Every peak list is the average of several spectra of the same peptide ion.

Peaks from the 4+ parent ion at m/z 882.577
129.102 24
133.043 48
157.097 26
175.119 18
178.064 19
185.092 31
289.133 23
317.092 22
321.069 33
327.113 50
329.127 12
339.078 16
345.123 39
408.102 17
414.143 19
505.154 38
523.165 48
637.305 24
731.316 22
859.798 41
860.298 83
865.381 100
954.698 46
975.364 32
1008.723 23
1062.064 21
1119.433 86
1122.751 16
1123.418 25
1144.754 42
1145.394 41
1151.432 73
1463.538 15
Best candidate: PSC(+57.02)C(+57.02)VSSC(+57.02)C(+57.02)KPQC(+57.02)C(+57.02)QSM(+15.99)C(+57.02)C(+57.02)QPTC(+57.02)C(+57.02)RPR
Confidence in the match: 0.60
Alternative assignments: none of these, 0.40
Peak identities: y1 175.119, y17++ 1151.432, y22+++ 975.364, b2 185.092, b3 345.123, b4 505.154, y17-CH4SO++ 1119.433, b3-H2O 327.113, a2 157.097, internal-SC(+57.02)C(+57.02) 408.102, internal-C(+57.02)QSM(+15.99) 523.165, C(cam) immonium 133.043

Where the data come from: The specimen is from Homo sapiens. Frag. method: HCD.